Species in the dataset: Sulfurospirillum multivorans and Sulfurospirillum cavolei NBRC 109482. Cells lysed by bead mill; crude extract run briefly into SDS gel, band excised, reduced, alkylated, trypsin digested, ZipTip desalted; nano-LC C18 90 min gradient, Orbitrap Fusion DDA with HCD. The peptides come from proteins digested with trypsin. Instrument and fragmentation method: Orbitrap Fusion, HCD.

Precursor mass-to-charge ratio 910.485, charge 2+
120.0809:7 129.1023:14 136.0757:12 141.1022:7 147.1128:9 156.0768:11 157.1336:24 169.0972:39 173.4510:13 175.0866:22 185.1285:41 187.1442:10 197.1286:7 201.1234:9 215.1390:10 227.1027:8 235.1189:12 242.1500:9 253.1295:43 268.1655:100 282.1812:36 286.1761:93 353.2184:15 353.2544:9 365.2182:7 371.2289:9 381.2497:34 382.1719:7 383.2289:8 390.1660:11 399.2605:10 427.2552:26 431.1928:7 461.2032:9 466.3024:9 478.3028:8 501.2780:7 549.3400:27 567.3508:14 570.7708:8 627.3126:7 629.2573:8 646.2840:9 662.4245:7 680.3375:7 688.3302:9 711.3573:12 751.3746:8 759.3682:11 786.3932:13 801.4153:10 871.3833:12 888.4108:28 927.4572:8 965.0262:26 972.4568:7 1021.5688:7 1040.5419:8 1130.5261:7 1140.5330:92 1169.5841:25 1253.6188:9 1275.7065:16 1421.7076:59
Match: AITLPALPYEANALEPH
Certainty: near certain, 99%
Modified residues: none; Share of listed intensity explained: 68%; Bond coverage: 10 of 16; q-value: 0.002; From protein: Superoxide dismutase (sodB, A0AA86AJV3); Taxon: Sulfurospirillum multivorans; Measured neutral mass: 1818.955 Da; Cleavage: one end was not made by the enzyme; Order not fixed by the main ion series: A1-I2, P5-A6, P8-E10, N12-L14
Assigned peaks: b3-H2O 268.17, b3 286.18, y10 1140.53, y13 1421.71, y2 253.13, b2 185.13, int PA 169.10, int LPA 282.18, b4-H2O 381.25, b6-H2O 549.34, a2 157.13, b6 567.35, y2-H2O 235.12, imm(Y) 136.08, y13^2 711.36, y1 156.08, int PYE 390.17, int IT-CO 187.14, int IT 215.14, b4 399.26, int PYEA 461.20, int PYEANA 646.28, y11 1253.62, y10^2 570.77, y7 751.37, int EP 227.10, int TLPA 383.23, b5-H2O 478.30, b7-H2O 662.42, y3 382.17, y6 680.34, y11^2 627.31, int IT-H2O 197.13, int PA-CO 141.10